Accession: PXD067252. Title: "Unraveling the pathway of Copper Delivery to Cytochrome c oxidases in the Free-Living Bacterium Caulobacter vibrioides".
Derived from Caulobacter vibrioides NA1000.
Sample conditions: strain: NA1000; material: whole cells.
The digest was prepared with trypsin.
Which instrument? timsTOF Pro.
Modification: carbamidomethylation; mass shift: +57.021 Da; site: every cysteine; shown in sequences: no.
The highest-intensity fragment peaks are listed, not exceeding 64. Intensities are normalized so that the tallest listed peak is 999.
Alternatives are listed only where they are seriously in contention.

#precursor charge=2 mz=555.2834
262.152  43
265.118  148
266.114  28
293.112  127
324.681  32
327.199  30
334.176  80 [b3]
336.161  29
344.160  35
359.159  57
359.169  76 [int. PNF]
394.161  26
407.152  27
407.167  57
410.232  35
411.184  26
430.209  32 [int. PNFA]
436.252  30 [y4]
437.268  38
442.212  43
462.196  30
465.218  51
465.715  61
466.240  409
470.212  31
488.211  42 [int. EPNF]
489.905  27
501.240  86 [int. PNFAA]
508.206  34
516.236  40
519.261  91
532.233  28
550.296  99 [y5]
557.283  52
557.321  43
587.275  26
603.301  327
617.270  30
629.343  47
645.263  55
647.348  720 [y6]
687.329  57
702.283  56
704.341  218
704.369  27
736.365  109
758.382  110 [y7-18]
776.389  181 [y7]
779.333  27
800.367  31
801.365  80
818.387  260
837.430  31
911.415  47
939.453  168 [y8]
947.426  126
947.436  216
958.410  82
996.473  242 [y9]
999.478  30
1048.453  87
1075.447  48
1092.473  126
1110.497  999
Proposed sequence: LGYEPNFAAK
Confidence: 0.99
Other candidates: none found
Molecular formula: C52H76N12O15; Calculated monoisotopic mass: 1108.5553 Da; Error: -2.8 ppm; Share of listed intensity explained: 28%; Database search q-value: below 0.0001; Protein match: LacI-family transcriptional regulator (CCNA_01699, A0A0H3CA26); Protein positions: 43-52; Residues the ladder does not order: F7-K10